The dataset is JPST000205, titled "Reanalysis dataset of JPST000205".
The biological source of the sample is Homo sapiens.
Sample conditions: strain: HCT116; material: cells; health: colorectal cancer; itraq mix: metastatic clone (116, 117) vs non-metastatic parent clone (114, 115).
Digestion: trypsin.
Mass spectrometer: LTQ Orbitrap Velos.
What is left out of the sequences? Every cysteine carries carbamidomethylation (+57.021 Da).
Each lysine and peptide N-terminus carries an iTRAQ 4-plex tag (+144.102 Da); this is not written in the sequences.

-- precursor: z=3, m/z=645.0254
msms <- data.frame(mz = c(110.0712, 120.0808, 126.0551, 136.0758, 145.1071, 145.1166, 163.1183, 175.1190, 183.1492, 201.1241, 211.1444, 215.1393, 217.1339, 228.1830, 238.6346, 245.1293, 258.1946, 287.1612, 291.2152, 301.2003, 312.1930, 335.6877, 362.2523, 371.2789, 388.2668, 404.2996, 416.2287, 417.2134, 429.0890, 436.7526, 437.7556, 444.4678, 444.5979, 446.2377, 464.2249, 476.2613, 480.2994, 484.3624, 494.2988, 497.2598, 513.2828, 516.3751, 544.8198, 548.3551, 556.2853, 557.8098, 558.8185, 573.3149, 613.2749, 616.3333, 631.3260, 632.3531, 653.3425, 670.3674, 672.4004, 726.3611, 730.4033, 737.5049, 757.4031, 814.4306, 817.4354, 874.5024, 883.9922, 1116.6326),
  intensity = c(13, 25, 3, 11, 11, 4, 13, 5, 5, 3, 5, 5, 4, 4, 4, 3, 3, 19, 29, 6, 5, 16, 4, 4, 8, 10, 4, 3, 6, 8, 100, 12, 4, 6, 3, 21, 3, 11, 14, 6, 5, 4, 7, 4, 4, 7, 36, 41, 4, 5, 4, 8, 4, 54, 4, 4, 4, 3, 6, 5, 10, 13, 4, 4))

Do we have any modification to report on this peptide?
Negative.

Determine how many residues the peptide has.
Number of residues: 14.

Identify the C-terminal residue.
Arginine, written R.

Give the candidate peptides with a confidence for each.
VKWGDIEFPPPFGR, probability 99%

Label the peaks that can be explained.
120.08 imm F, 175.12 y1, 217.13 FP-CO internal, 238.63 y4++, 245.13 FP internal, 287.16 y5++, 335.69 y6++, 437.76 b5++, 476.26 y4, 494.30 b6++, 516.38 b2, 556.29 y5-NH3, 558.82 b7++, 573.31 y5, 632.35 b8++, 653.34 y6-NH3, 670.37 y6, 817.44 y7, 874.50 b5, 1116.63 b7

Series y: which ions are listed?
y1, y4, y5, y6 and y7.

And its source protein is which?
ATP-citrate synthase (ACLY, P53396), residues 231 to 244.

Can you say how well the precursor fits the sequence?
The calculated m/z is 645.0240, so the error is +2.2 ppm.